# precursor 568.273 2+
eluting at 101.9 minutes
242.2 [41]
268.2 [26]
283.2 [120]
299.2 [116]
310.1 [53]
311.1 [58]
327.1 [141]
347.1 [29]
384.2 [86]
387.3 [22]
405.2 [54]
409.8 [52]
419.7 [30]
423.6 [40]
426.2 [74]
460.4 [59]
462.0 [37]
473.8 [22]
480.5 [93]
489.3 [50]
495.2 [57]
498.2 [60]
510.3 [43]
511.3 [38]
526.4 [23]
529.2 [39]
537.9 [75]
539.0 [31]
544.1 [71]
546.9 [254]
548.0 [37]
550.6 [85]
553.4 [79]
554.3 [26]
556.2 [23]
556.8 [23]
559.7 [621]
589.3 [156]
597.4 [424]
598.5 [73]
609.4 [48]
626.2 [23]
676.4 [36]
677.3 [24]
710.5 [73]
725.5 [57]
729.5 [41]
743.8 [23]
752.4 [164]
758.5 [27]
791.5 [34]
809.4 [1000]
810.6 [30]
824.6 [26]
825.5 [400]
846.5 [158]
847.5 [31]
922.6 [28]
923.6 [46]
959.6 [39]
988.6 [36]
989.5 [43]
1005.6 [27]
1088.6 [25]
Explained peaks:
299.2: a2+
310.1: b2-NH3+
327.1: b2+
347.1: y3+
384.2: b3+
405.2: y7++
460.4: y4+
498.2: y8++
529.2: b4-H2O+
559.7: p-H2O++
589.3: y5+
676.4: b5+
752.4: y6+
809.4: y7+
810.6: y7+ 13C
989.5: b8+
Hits:
- [+26.0157]-NWGYELAEK, probability 85%
Theoretical neutral mass: 1134.5346 Da
Matched intensity: 46%
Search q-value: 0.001
Taxon: Bacillus subtilis
Stretches of unproven order: A7-E8

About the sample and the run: The origin of the sample is Bacillus subtilis subsp. subtilis str. 168. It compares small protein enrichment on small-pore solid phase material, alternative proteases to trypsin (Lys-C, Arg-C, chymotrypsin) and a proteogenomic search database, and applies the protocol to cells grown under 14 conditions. Sample details: strain: 168 trp+; material: cells; extract: trypsin digest; method: LTQ Orbitrap Elite, CID. Digested with trypsin. Note that fragmentation was by CID. Expect fragment mass errors of up to 0.5 m/z.